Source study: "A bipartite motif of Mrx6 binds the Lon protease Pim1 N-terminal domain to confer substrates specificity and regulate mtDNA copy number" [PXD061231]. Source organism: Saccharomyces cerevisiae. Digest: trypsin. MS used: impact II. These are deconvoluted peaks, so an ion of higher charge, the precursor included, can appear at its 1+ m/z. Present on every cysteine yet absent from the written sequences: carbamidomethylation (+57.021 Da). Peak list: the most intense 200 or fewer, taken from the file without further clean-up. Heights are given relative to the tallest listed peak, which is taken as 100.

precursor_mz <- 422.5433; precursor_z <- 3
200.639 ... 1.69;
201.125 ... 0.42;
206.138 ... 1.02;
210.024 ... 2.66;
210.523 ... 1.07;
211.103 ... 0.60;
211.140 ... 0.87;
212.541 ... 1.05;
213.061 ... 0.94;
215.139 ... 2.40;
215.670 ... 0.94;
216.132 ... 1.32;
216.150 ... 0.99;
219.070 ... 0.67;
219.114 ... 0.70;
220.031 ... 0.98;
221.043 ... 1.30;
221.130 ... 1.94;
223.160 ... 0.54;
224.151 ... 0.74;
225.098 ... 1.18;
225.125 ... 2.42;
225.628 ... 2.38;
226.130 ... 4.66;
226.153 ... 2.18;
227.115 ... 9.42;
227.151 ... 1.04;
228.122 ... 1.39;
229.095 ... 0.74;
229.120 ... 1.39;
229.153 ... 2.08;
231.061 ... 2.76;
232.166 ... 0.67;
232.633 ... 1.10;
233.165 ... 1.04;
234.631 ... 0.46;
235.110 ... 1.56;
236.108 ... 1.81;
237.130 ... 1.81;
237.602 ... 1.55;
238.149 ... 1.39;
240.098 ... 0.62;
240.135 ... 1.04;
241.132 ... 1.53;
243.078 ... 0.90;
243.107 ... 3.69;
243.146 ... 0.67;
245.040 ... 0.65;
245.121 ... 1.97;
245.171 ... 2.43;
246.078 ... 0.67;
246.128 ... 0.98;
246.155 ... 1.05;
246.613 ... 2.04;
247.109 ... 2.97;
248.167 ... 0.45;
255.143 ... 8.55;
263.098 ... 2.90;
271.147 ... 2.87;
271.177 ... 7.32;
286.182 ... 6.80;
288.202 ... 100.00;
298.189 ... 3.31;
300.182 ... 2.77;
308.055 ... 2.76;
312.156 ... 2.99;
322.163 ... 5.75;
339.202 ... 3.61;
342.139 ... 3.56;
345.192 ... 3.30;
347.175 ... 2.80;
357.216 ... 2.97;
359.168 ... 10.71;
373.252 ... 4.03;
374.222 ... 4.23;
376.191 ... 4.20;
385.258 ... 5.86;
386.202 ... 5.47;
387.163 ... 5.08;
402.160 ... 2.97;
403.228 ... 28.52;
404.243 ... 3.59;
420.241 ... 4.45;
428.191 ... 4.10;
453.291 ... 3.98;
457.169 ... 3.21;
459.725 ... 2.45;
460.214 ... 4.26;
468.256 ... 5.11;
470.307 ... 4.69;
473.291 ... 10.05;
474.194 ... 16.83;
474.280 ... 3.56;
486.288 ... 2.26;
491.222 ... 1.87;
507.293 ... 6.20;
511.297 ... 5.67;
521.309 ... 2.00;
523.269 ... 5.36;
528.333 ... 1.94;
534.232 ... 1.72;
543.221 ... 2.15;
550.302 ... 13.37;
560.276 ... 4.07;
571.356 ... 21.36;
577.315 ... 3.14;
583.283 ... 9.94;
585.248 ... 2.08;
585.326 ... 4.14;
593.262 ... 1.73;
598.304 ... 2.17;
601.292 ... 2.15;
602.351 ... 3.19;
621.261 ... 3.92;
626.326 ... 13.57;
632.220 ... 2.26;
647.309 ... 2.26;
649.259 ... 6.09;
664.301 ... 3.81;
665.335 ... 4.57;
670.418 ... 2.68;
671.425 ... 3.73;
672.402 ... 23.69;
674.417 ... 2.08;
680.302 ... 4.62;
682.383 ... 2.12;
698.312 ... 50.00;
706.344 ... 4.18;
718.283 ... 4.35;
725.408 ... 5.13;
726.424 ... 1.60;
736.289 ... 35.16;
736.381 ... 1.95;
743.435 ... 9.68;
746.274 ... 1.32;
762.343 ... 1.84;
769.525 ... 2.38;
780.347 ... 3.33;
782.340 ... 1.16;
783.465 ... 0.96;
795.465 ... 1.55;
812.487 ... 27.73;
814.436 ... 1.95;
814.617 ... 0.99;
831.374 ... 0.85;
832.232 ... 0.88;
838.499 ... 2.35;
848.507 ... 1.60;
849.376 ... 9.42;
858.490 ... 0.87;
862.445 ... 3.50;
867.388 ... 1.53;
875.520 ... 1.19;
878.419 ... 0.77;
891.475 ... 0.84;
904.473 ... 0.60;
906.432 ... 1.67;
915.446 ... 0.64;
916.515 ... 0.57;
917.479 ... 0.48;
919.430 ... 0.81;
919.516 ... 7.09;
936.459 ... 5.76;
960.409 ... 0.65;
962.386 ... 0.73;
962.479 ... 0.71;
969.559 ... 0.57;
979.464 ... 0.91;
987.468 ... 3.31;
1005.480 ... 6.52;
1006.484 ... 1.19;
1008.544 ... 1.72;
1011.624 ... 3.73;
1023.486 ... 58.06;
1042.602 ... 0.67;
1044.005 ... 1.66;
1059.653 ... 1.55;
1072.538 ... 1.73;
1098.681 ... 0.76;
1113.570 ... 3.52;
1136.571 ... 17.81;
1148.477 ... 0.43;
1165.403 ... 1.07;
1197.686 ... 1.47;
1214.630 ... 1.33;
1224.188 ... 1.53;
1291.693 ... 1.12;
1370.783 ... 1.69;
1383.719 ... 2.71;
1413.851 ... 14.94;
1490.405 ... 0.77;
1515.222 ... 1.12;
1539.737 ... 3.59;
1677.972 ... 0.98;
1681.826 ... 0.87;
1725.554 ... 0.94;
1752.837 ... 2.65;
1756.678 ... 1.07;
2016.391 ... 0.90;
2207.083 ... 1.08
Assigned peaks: 288.202 y2 | 403.228 y3 | 550.302 y4 | 665.335 y5 | 780.347 y6 | 936.459 y7 | 1023.486 y8 | 1136.571 y9 | 601.292 b5 | 271.177 y2-NH3 | 386.202 y3-NH3 | 647.309 y5-H2O | 762.343 y6-H2O | 919.430 y7-NH3 | 459.725 y7-H2O(2+) | 460.214 y7-NH3(2+) | 1005.480 y8-H2O | 560.276 y9-NH3(2+) | 225.125 b2-H2O | 312.156 b3-H2O | 468.256 b4-H2O | 234.631 b4-H2O(2+) | 583.283 b5-H2O | 698.312 b6-H2O | 960.409 b8-H2O | 215.139 a2 | 201.125 internal-LS | 229.120 internal-DI | 231.061 internal-DD | 359.168 internal-SRD | 387.163 internal-RDD | 474.194 internal-SRDD | 534.232 internal-RDDF | 1006.484 y8-H2O isotope
Rank 1: ELSRDDFDIR - very high
PTMs: none; Molecular formula: C53H84N16O20; Monoisotopic mass: 1264.6048 Da; Error: +2.6 ppm; Protein's organism: Saccharomyces cerevisiae; Order taken from the database: I9-R10